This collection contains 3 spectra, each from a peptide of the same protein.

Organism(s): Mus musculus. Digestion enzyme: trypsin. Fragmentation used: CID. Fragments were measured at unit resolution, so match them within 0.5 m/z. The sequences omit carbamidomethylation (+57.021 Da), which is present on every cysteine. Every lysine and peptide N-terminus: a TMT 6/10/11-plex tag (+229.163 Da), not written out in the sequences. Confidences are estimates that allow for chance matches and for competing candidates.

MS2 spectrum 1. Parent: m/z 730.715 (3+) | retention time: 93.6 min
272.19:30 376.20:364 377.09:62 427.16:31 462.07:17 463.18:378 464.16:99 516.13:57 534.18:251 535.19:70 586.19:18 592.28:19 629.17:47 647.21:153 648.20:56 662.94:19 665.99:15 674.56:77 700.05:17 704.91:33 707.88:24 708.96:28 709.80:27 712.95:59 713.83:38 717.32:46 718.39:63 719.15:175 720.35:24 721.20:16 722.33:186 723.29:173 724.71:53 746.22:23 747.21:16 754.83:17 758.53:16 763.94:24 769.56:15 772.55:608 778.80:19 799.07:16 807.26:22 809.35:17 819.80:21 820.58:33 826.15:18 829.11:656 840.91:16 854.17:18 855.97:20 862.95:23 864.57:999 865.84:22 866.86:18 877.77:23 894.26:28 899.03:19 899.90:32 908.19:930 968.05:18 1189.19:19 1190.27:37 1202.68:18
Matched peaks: 376.20 y1; 377.09 y1 isotope; 463.18 y2; 464.16 y2 isotope; 516.13 y3-H2O; 534.18 y3; 535.19 y3 isotope; 647.21 y4; 648.20 y4 isotope; 724.71 precursor-H2O+++; 746.22 y5; 772.55 b10++; 807.26 b4; 819.80 b11-H2O++; 829.11 b11++; 864.57 b12++; 908.19 b13++
Likeliest peptide: YWEVCSFNEVLASK
Conf.: 99%

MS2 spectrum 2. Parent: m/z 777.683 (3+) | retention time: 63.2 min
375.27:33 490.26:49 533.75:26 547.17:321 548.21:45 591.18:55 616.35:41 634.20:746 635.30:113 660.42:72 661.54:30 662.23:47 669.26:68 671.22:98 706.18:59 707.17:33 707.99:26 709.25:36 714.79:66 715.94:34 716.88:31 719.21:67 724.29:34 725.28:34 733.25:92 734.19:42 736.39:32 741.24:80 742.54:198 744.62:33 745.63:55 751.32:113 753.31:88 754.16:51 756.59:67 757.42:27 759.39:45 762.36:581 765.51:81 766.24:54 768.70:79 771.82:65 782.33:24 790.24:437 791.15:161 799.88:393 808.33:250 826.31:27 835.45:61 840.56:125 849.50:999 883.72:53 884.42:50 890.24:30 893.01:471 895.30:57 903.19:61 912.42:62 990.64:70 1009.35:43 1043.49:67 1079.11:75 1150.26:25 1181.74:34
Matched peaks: 375.27 y3; 547.17 y5; 548.21 y5 isotope; 591.18 b10++; 634.20 y6; 635.30 y6 isotope; 671.22 b11++; 709.25 b5; 714.79 b12++; 733.25 y7; 734.19 y7 isotope; 753.31 y15-H2O++; 762.36 y15++; 790.24 y8; 791.15 y8 isotope; 799.88 b14++; 808.33 b6; 840.56 y17++ or b15-H2O++; 849.50 b15++; 893.01 b16++; 895.30 b7; 1009.35 b8
Likeliest peptide: YDSGGVSNGDCSLGVSGDEAR
Conf.: 99%

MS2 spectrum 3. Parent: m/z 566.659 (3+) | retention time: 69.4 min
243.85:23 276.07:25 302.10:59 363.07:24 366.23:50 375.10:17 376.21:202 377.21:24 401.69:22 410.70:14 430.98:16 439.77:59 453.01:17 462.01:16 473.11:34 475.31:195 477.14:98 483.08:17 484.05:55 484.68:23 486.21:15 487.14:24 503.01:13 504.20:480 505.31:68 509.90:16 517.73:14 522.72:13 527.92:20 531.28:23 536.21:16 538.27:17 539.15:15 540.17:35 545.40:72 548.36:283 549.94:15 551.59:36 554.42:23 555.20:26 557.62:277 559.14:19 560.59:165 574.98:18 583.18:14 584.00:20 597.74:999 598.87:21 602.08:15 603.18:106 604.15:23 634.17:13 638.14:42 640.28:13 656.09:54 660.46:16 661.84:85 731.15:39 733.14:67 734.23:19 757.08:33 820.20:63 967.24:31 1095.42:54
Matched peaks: 302.10 y3++; 366.23 y4++; 376.21 y1; 377.21 y1 isotope; 401.69 b5-H2O++; 439.77 y5++; 475.31 b6-H2O++; 484.05 b6++; 487.14 y2-NH3; 504.20 y2; 505.31 y2 isotope; 548.36 b7++; 560.59 precursor-H2O+++; 597.74 b8++; 603.18 y3; 604.15 y3 isotope; 661.84 b9++; 731.15 y4; 733.14 b4; 734.23 b4 isotope; 820.20 b5; 967.24 b6; 1095.42 b7
Likeliest peptide: EFQVSFQVQK
Conf.: 99%

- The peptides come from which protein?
  Inactive phospholipase C-like protein 2 (Plcl2, Q8K394).

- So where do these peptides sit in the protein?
  YDSGGVSNGDCSLGVSGDEAR (50-70), EFQVSFQVQK (633-642), YWEVCSFNEVLASK (643-656).

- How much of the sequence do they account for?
  45 of 1128 residues (4%).